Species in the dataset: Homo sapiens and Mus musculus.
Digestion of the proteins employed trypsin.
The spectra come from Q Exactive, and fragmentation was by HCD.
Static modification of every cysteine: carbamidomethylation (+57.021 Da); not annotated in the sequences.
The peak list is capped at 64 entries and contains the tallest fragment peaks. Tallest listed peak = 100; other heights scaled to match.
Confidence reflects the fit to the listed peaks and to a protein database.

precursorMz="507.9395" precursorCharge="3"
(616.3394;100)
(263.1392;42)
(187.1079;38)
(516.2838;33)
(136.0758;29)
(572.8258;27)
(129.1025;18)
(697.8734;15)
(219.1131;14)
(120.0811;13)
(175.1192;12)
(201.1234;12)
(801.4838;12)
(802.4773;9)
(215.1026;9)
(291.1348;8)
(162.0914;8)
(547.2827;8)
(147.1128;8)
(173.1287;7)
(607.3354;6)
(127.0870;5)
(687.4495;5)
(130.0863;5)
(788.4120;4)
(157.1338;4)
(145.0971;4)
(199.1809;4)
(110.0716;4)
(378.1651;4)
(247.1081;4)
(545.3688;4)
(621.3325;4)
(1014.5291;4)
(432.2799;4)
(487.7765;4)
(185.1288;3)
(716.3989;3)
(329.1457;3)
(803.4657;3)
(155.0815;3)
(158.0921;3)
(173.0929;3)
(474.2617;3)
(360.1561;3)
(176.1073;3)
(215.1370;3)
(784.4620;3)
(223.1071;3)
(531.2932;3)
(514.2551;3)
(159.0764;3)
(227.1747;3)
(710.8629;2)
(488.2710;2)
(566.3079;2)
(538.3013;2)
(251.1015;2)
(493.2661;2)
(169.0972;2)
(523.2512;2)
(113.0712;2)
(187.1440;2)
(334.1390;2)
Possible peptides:
#1 [Delta:H(2)C(2)]-TYSLGSALRPSTSR, 80%
Assignments:
  136.0758 imm. Y
  157.1338 int(AL-CO)
  158.0921 y1-NH3+
  159.0764 int(SA)
  173.1287 int(SL-CO)
  175.1192 y1+
  185.1288 int(AL)
  201.1234 int(SL)
  223.1071 int(YS-CO)
  251.1015 int(YS)
  263.1392 a2+
  291.1348 b2+
  360.1561 b3-H2O+
  378.1651 b3+
  487.7765 y9++
  488.2710 b9++
  516.2838 y10++
  547.2827 y5+
  572.8258 y11++
  607.3354 y12-H2O++
  616.3394 y12++
  697.8734 y13++
  1014.5291 y10-NH3+